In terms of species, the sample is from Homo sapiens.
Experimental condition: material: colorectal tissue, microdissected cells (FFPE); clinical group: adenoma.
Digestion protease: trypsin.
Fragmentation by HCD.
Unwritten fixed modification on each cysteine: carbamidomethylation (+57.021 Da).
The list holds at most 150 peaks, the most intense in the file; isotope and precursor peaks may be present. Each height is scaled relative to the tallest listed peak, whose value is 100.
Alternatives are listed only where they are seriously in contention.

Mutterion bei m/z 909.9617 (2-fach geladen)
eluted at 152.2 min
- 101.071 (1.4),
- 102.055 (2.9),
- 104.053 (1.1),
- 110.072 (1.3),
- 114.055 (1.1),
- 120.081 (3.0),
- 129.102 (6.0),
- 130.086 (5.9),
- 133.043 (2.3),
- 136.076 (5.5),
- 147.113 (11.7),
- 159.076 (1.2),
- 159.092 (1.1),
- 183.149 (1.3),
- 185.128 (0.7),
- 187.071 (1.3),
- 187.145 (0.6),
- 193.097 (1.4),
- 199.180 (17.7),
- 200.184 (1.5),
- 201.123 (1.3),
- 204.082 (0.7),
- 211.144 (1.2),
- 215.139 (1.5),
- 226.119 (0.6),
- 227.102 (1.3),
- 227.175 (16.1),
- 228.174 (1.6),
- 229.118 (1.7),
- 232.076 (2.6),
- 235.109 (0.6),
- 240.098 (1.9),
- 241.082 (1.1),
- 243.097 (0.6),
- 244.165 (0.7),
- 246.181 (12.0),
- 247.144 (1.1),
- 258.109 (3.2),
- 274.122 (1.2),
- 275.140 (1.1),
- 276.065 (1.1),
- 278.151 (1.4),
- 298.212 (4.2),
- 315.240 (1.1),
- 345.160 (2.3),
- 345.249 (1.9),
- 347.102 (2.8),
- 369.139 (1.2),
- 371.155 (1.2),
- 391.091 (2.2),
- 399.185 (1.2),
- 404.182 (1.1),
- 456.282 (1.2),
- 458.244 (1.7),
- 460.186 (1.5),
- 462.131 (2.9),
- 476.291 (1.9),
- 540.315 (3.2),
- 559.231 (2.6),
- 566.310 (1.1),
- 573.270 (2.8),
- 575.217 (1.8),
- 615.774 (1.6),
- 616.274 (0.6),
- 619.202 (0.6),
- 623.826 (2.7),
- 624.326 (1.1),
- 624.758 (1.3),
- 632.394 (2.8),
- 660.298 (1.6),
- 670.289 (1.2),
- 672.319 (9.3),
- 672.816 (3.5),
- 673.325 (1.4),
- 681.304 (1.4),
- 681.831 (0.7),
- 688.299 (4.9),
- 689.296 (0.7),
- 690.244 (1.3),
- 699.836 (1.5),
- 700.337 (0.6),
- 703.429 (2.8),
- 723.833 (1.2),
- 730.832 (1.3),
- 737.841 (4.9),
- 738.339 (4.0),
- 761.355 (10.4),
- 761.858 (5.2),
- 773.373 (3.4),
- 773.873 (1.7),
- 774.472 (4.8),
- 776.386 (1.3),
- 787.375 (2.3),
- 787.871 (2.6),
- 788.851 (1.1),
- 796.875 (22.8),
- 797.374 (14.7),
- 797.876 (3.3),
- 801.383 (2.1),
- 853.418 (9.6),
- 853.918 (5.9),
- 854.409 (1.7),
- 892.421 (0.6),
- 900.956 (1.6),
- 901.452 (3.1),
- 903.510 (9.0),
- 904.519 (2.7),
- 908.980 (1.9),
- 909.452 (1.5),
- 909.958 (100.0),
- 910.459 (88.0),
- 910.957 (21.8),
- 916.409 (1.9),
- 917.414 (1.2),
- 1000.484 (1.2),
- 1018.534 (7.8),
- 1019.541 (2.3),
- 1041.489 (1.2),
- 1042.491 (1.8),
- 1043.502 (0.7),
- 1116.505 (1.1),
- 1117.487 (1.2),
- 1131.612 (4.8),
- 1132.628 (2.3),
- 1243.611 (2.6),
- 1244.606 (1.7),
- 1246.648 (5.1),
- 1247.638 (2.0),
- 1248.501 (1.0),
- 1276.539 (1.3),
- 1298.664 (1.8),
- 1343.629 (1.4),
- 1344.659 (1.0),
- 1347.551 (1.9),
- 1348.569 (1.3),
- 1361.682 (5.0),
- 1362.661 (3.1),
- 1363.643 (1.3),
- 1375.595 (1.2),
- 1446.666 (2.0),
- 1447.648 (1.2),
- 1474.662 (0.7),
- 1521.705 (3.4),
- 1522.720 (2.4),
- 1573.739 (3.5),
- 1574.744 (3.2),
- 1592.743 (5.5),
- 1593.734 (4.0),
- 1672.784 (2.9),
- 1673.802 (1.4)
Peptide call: ILACDDLDEAARMVVK
Certainty: 0.99
PTMs: only the fixed ones; Theoretical neutral mass: 1817.9016 Da; Matched intensity: 82%; Backbone bonds with an ion: 15 of 15; Taxon: Homo sapiens; Residues the ladder does not order: none
What each peak is: y1 at 147.113, y2 at 246.181, y3 at 345.249, y4 at 476.291, y5 at 632.394, y6 at 703.429, y7 at 774.472, y8 at 903.510, y9 at 1018.534, y10 at 1131.612, y10^2 at 566.310, y11 at 1246.648, y11^2 at 623.826, y12 at 1361.682, y13 at 1521.705, y13^2 at 761.355, y14 at 1592.743, y14^2 at 796.875, y15^2 at 853.418, b2 at 227.175, b3 at 298.212, b4 at 458.244, b5 at 573.270, b6 at 688.299, b7 at 801.383, b8 at 916.409, b12 at 1343.629, b12^2 at 672.319, b13 at 1474.662, b13^2 at 737.841, b14 at 1573.739, b14^2 at 787.375, y1-H2O at 129.102, y1-NH3 at 130.086, y12-NH3 at 1344.659, y14-H2O^2 at 787.871, b6-H2O at 670.289, a2 at 199.180, a13 at 1446.666, prec-H2O^2 at 900.956, prec-NH3^2 at 901.452, prec^2 at 909.958, LA internal at 185.128, DL-CO internal at 201.123, AC-CO internal at 204.082, DL internal at 229.118, AC internal at 232.076, CD internal at 276.065, LAC internal at 345.160, ACD internal at 347.102, CDD internal at 391.091, LACD internal at 460.186, ACDD internal at 462.131, immonium E at 102.055, immonium M at 104.053, immonium C(cam) at 133.043, a2 13C at 200.184, y11^2 13C at 624.326, b12^2 13C at 672.816, b6 13C at 689.296, b13^2 13C at 738.339, y13^2 13C at 761.858, y14^2 13C at 797.374, y14^2 13C2 at 797.876, y15^2 13C at 853.918, y8 13C at 904.519, prec^2 13C at 910.459, prec^2 13C2 at 910.957, b8 13C at 917.414, y9 13C at 1019.541, y13 13C at 1522.720, b14 13C at 1574.744, y14 13C at 1593.734